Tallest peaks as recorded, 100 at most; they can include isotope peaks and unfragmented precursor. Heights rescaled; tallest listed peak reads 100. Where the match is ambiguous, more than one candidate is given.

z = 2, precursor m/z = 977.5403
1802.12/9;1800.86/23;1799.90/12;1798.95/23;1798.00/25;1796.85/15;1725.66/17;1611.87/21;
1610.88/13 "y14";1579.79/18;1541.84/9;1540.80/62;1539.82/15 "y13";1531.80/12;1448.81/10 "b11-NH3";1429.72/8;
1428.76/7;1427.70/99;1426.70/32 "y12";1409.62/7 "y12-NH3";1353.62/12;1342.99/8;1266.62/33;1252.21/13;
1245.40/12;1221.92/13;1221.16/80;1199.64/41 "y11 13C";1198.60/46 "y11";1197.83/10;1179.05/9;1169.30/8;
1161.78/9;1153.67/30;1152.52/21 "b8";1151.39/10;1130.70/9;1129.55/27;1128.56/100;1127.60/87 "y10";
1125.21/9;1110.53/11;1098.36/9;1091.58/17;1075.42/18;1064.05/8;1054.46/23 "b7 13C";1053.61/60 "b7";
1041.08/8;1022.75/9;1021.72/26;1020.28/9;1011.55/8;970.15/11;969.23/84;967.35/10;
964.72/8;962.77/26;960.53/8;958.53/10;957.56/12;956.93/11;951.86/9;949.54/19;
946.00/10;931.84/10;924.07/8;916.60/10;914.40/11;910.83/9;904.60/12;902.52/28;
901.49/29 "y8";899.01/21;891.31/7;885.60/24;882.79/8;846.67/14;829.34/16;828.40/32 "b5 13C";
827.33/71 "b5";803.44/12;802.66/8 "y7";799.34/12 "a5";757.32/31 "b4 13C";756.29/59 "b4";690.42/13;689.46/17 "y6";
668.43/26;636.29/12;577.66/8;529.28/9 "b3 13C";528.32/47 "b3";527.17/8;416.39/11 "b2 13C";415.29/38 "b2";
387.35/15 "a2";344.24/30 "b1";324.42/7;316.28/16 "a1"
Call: (+229.16)-NALC(+125.05)APEVISLINSR
Confidence: very strong, 99%
Other possibilities: none close
Theoretical neutral mass: 1953.0556 Da
Precursor error: +5.3 ppm
Intensity explained: 37%
Cleavages seen: 8 of 14
From protein: FAS-associated factor 2 (Faf2, Q3TDN2)
Residues: 191-205
Order taken from the database: P6-E7, S10-R15

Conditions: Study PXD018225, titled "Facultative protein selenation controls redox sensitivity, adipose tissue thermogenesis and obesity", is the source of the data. Derived from Mus musculus. Protease for the digest: trypsin. Spectra from LTQ Orbitrap Velos, fragmentation method CID. Fragment masses are of low resolution, good to about 0.5 m/z.